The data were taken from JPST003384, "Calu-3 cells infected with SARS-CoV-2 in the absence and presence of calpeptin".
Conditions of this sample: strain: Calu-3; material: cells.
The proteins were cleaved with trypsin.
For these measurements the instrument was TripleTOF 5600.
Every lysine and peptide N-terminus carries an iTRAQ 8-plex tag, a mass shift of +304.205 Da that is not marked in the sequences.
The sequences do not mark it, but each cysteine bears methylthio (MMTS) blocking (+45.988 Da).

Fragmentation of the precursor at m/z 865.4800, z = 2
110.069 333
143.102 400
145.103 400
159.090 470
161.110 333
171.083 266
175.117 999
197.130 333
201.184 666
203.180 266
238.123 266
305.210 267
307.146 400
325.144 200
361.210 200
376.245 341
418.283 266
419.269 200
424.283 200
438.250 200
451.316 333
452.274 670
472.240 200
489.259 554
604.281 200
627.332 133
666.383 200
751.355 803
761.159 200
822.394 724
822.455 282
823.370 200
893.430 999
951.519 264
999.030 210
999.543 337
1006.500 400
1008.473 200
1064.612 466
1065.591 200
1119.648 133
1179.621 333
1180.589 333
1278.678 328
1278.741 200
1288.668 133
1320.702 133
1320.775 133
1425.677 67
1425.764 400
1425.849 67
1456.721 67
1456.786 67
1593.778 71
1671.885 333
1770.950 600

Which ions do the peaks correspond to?
ion	m/z
y1+ +R	175.12
y7+	951.52
y9+ +DI	1179.62
y10+ +V	1278.68
b1+ +F	452.27
b3+ +VD	666.38
b9+	1456.79
a1+	424.28
imm. W	159.09

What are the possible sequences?
FVDILTNWYVR 99%

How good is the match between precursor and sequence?
Theoretical m/z 865.4826; mass error -3.0 ppm.